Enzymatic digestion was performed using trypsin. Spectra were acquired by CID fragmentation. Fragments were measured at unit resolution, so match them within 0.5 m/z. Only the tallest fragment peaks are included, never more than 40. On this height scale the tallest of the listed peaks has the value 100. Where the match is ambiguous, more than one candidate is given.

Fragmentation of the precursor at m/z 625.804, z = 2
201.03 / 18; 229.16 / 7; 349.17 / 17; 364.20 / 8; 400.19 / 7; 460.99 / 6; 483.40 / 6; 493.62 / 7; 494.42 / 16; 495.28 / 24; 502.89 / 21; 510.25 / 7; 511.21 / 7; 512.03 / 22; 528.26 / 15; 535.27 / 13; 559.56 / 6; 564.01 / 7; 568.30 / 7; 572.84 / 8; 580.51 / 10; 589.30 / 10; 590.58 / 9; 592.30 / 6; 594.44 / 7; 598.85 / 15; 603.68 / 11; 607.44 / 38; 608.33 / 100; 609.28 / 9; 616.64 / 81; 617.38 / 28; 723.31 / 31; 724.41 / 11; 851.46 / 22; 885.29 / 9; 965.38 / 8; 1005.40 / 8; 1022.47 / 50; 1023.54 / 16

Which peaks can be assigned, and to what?
y3 349.17, y4 535.27, y6 723.31, y7 851.46, y8 965.38, y8^2 483.40, y9 1022.47, y9^2 512.03, y10^2 568.30, b2 229.16, b4 400.19, b5 528.26, y9-NH3 1005.40, y9-H2O^2 502.89, b5-H2O 510.25, b8-NH3 885.29, a2 201.03, precursor-H2O^2 616.64, y6 13C 724.41, y9 13C 1023.54

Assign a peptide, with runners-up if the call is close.
DLGNQTSWTTK
Assignment confidence: near certain

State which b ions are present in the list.
b2, b4 and b5.

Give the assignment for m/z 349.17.
The m/z 349.17 peak is y3, meaning the last 3 residues (TTK), charge 1+.

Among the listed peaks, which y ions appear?
y3, y4, y6, y7, y8, y9 and y10.